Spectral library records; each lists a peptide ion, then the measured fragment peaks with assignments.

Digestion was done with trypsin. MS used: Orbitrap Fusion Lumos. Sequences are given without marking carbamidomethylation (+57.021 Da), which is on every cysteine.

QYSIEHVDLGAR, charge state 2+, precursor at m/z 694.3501
101.070; 64 [a1]
110.071; 175 [imm(H)]
111.164; 27
129.102; 152
130.086; 32
136.075; 91 [imm(Y)]
136.836; 38
141.895; 35
143.525; 32
147.113; 115
148.216; 34
158.092; 49 [y1-17]
169.134; 38
173.128; 96
175.118; 143 [y1]
197.127; 51
204.135; 45
242.150; 66 [LGA internal]
244.165; 68
246.124; 170
247.107; 256
249.098; 56 [EH-18 internal]
253.927; 49
264.134; 291 [a2]
267.109; 77 [EH internal]
274.118; 112 [b2-18]
275.103; 50 [b2-17]
292.129; 131 [b2]
303.180; 52 [y3]
343.233; 395
361.150; 207 [b3-18]
362.134; 112 [b3-17]
379.161; 101 [b3]
384.209; 285 [y7(2+)]
416.260; 680 [y4]
444.282; 97
447.225; 69
448.734; 72 [y8(2+)]
467.224; 54 [SIEH internal]
490.817; 48
531.289; 402 [y5]
603.274; 63 [b5-18]
630.356; 525 [y6]
676.358; 84
676.837; 105
686.339; 238
713.330; 63
741.324; 150 [b6-17]
767.414; 782 [y7]
878.442; 93 [y8-18]
896.457; 721 [y8]
955.410; 98 [b8-17]
1009.533; 232 [y9]
1059.443; 53
1096.572; 922 [y10]
1369.681; 999
Certainty: high

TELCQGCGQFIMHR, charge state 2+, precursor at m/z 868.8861
101.070; 148 [imm(Q)]
110.071; 161 [imm(H)]
126.799; 33
131.118; 94
133.043; 134 [imm(C(cam))]
135.050; 33
136.075; 50
140.071; 34
147.113; 54
168.065; 38
175.119; 369 [y1]
178.065; 72
178.189; 97
185.165; 87
203.102; 336 [a2]
210.969; 35
213.159; 170
225.095; 42
226.118; 107
227.102; 133
231.097; 641 [b2]
246.126; 49 [LC-28 internal]
256.129; 158
269.108; 54 [MH internal]
270.180; 56
274.121; 99 [LC internal]
289.097; 92 [CQ internal]
295.148; 45 [y2-17]
312.178; 274 [y2]
326.245; 128
340.193; 54
344.182; 157 [b3]
346.118; 90 [CQG internal]
354.176; 52
368.194; 53
385.172; 159
394.172; 82
426.193; 49 [y3-17]
439.257; 60
443.219; 482 [y3]
445.169; 47
453.229; 50
467.265; 49
470.260; 48
485.270; 75
498.253; 214
504.211; 52 [b4]
535.777; 47
540.240; 94
556.305; 189 [y4]
585.304; 55
592.276; 66
597.320; 88
608.785; 65
639.316; 76
657.343; 163
663.323; 135
668.364; 54
697.804; 61
703.370; 161 [y5]
734.369; 49
752.400; 57
810.382; 53
814.402; 48 [y6-17]
888.452; 378 [y7]
924.490; 48
1021.562; 202
1022.552; 60
1048.481; 244 [y8]
1070.531; 430
1089.499; 56
1105.500; 999 [y9]
1118.610; 893
1141.574; 240
1216.545; 124 [y10-17]
1233.562; 369 [y10]
1235.559; 88
1240.651; 101
1344.731; 110
1393.576; 274
1395.605; 59
Certainty: high

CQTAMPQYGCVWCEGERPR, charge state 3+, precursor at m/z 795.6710
101.071; 20 [imm(Q)]
104.052; 20 [imm(M)]
120.081; 19
129.102; 20
133.043; 80 [a1]
147.113; 12
161.038; 11
173.091; 10 [TA internal]
175.118; 21 [y1]
178.064; 124
178.189; 19
181.061; 34
198.087; 23
198.124; 18 [PQ-28 internal]
226.119; 70 [PQ internal]
231.097; 16
233.128; 11
233.164; 15
240.096; 11
244.166; 26
258.108; 15
261.125; 18
261.160; 29
271.085; 19 [b2-18]
272.069; 23 [b2-17]
272.172; 38 [y2]
278.152; 29
289.096; 107 [b2]
311.134; 10
317.218; 15
318.219; 20
338.183; 20
355.108; 26
364.148; 22
365.153; 40
371.192; 12
372.133; 42 [b3-18]
373.123; 12 [b3-17]
389.186; 100
390.145; 61 [b3]
406.211; 23
426.146; 27
428.273; 19 [y3]
439.259; 20
443.171; 49 [b4-18]
444.159; 27 [b4-17]
450.234; 13
461.180; 24 [b4]
478.238; 16
517.243; 17
518.262; 48
535.257; 47
567.389; 45
574.311; 16
592.313; 11
597.311; 17 [y5-17]
599.267; 15
614.339; 17 [y5]
648.357; 11
649.305; 15
657.355; 27
703.303; 15 [y11(2+)]
776.468; 15
778.385; 23
779.377; 15
785.836; 15
833.463; 28
848.878; 18 [y13(2+)]
849.371; 31
851.887; 15
852.405; 27
867.389; 15
880.352; 13
963.909; 71
994.990; 12
999.424; 61
999.944; 22
1039.583; 39
1050.440; 48
1072.458; 16 [y8-17]
1104.973; 16
1388.581; 17 [y11-17]
1389.564; 15
1403.887; 12
1568.685; 47 [y12]
1776.763; 112 [y14-17]
1793.781; 999 [y14]
1924.823; 191 [y15]
1995.858; 191 [y16]
2096.910; 430 [y17]
Certainty: high

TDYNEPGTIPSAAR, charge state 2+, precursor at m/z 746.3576
110.071; 15
136.076; 150 [imm(Y)]
171.076; 18
175.118; 35 [y1]
189.087; 18 [a2]
216.097; 11 [NE-28 internal]
217.081; 72 [b2]
226.082; 24 [NE-18 internal]
233.091; 13
244.092; 47 [NE internal]
246.156; 10 [y2]
250.118; 10 [YN-28 internal]
251.101; 15 [DY-28 internal]
256.128; 21 [PGT internal]
261.085; 13
278.113; 74 [YN internal]
279.097; 12 [DY internal]
301.102; 12
327.165; 11 [PSAA internal]
341.217; 10
362.134; 25 [b3-18]
369.212; 11 [PGTI internal]
380.146; 32 [b3]
390.127; 18
393.139; 10 [DYN internal]
407.156; 44 [YNE internal]
449.167; 16
460.165; 11
476.175; 13 [b4-18]
477.160; 15 [b4-17]
484.250; 42 [y5-17]
494.187; 35 [b4]
501.277; 250 [y5]
522.181; 10 [DYNE internal]
578.210; 11
588.193; 15
605.215; 12 [b5-18]
606.206; 12 [b5-17]
614.361; 48 [y6]
623.229; 67 [b5]
715.410; 30 [y7]
772.429; 69 [y8]
851.472; 24 [y9-18]
852.461; 33 [y9-17]
869.482; 999 [y9]
980.506; 25 [y10-18]
998.523; 74 [y10]
1094.556; 16 [y11-18]
1112.569; 69 [y11]
1275.619; 14 [y12]
Certainty: high